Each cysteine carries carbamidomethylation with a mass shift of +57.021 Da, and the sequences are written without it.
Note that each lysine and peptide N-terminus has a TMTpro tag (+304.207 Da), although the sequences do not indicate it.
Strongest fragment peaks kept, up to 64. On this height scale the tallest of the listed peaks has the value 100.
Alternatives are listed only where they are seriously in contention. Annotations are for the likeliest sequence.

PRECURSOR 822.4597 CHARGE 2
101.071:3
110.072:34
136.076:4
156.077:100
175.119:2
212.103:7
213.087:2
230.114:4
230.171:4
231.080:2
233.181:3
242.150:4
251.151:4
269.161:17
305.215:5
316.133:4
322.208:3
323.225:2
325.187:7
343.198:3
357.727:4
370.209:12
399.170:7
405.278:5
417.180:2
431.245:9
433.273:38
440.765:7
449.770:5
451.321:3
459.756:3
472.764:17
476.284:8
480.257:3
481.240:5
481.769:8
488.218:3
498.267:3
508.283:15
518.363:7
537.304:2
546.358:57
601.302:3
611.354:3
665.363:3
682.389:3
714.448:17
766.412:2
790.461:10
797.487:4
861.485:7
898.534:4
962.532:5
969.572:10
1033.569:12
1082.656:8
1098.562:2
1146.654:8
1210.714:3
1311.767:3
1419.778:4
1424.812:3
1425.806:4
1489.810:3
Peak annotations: y1 +H (156.077), y2 +L (269.161), y3 +T (370.209), y4 +Q (498.267), y5 +L (611.354), y6 +A (682.389), y10 (1098.562), b1 +Q (433.273), b2 +L (546.358), b4 +PA (714.448), b5 +M(ox) (861.485), b6 +T (962.532), b7 +A (1033.569), b8 +L (1146.654), y2-H2O (251.151), y4-H2O (480.257), y4-NH3 (481.240), y6-NH3 (665.363), y7-NH3 (766.412), b5-CH4SO (797.487), b6-CH4SO (898.534), b7-CH4SO (969.572), b8-CH4SO (1082.656), b9-CH4SO (1210.714), b10-CH4SO (1311.767), a1 (405.278), a2 (518.363), parent-CH4SO^2 (790.461), internal-QT-H2O (212.103), internal-QT (230.114), internal-LQ (242.150), internal-PAM(ox) (316.133), internal-LQT-H2O (325.187), internal-LQT (343.198), internal-PAM(ox)T (417.180), internal-PAM(ox)TA (488.218), internal-PAM(ox)TAL (601.302), Q immonium (101.071), H immonium (110.072), cleaved tag (305.215)
Match: QLPAM(ox)TALQTLH, probability 99%
PTMs: oxidation on M5 | Mass error: +0.7 ppm | Cleavages seen: 10 of 11 | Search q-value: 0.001 | From protein: Protein flightless-1 homolog (FLII, Q13045) | Order not shown by the fragments: P3-A4

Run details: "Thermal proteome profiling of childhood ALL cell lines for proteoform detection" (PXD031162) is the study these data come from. Species of origin: Homo sapiens. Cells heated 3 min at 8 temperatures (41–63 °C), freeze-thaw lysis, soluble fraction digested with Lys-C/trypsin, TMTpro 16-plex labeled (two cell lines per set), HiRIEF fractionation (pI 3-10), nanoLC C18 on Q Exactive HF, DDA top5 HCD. The sample: material: cells; health: childhood B cell precursor acute lymphoblastic leukemia; extract: soluble protein after heat treatment; fraction: 55. Enzymatic digestion was performed using trypsin. Fragmentation by HCD; spectra measured on Q Exactive HF.